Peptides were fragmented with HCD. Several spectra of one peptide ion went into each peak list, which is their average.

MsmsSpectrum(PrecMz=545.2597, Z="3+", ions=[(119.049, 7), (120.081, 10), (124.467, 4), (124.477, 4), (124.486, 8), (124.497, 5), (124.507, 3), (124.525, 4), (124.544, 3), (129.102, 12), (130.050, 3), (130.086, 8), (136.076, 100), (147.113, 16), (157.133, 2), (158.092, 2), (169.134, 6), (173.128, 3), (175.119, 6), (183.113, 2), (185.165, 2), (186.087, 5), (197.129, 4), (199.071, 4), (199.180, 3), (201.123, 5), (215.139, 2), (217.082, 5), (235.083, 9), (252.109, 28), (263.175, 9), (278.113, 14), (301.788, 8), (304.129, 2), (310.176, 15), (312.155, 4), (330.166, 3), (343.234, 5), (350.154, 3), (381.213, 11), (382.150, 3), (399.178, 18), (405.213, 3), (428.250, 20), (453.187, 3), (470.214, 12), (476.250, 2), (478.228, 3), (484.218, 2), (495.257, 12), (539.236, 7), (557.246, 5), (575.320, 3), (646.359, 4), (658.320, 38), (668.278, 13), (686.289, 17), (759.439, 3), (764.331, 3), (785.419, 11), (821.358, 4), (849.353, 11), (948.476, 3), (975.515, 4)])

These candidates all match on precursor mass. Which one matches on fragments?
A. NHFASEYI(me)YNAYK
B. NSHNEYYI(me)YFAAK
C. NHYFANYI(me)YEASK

Best fit: A
Matched b and y ions stand at 13 for A, 2 for B and 2 for C.

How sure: near certain
Fragment matches: Imm-F at 120.081; y1-H2O at 129.102; y1-NH3 at 130.086; Imm-Y at 136.076; y1 at 147.113; int(NA-CO) at 158.092; int(NA) at 186.087; int(SE-H2O) at 199.071; int(SE) at 217.082; b2-NH3 at 235.083; b2 at 252.109; int(YN) at 278.113; y2 at 310.176; y3 at 381.213; b3-NH3 at 382.150; b3 at 399.178; int(I(me)YN) at 405.213; b4-NH3 at 453.187; b4 at 470.214; int(I(me)YNA) at 476.250; y4-NH3 at 478.228; y4 at 495.257; b5 at 557.246; y5 at 658.320; b6-H2O at 668.278; b6 at 686.289; y6 at 785.419; a7 at 821.358; b7 at 849.353; y7 at 948.476